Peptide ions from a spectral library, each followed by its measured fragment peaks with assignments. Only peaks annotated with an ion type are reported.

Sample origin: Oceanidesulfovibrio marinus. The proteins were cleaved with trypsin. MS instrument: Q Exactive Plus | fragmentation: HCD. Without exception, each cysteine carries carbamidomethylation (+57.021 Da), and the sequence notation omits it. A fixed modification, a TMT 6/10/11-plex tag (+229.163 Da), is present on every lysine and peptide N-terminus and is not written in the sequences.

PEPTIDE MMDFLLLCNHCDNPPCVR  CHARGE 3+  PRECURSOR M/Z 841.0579
110.071;530(imm(H))  120.081;822(imm(F))  133.043;481(imm(C(cam)))  175.119;517(y1)  230.170;1000(tag ion)  500.212;154(y8-H2O++)  531.268;160(y4)  577.743;201(y9++)  607.279;257(b3)  611.297;212(y5-NH3)
628.323;623(y5)  742.365;388(y6)  754.348;283(b4)  835.371;275(precursor-NH3+++)  867.429;393(b5)  947.421;163(b13++)  980.517;356(b6)  1017.420;256(y8)  1093.608;178(b7)
Match confidence: 99%

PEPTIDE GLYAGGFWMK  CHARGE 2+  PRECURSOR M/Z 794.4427
120.081;90(imm(F))  136.075;136(imm(Y))  159.091;88(imm(W))  230.170;1000(tag ion)  259.196;31(a1)  287.191;247(b1)  372.279;178(a2)  376.275;514(y1)  400.275;425(b2)  507.316;188(y2)
535.343;77(a3)  563.338;274(b3)  606.382;40(a4)  634.377;235(b4)  691.396;83(b5)  693.394;163(y3)  748.419;99(b6)  785.434;40(precursor-H2O++)  840.461;48(y4)  867.494;65(a7)
895.490;163(b7)  897.484;59(y5)  954.506;215(y6)  1025.544;160(y7)  1053.570;41(a8)  1081.566;99(b8)  1188.604;144(y8)  1212.608;77(b9)  1301.695;33(y9)
Match confidence: 99%

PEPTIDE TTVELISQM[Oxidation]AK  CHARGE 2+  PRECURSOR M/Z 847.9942
101.071;18(imm(Q))  230.170;161(tag ion)  331.217;65(b1)  376.275;149(y1)  432.264;52(b2)  447.312;41(y2)  503.338;23(a3)  530.348;37(y3-CH4SO)  531.331;46(b3)  594.347;22(y3)
658.405;17(y4-CH4SO)  660.376;75(b4)  745.439;69(y5-CH4SO)  773.461;102(b5)  809.438;49(y5)  815.993;1000(precursor-CH4SO++)  838.989;28(precursor-H2O++)  858.528;28(y6-CH4SO)  886.544;66(b6)  922.520;18(y6)
971.605;24(y7-CH4SO)  973.584;21(b7)  1100.645;17(y8-CH4SO)
Match confidence: 99%

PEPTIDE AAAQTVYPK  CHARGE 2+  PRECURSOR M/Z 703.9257
136.076;1000(imm(Y))  230.170;237(tag ion)  301.206;67(b1)  372.245;46(b2)  376.275;114(y1)  443.282;52(b3)  473.328;190(y2)  571.342;34(b4)  636.393;61(y3)  771.459;49(b6)
934.520;59(b7)
Match confidence: 99%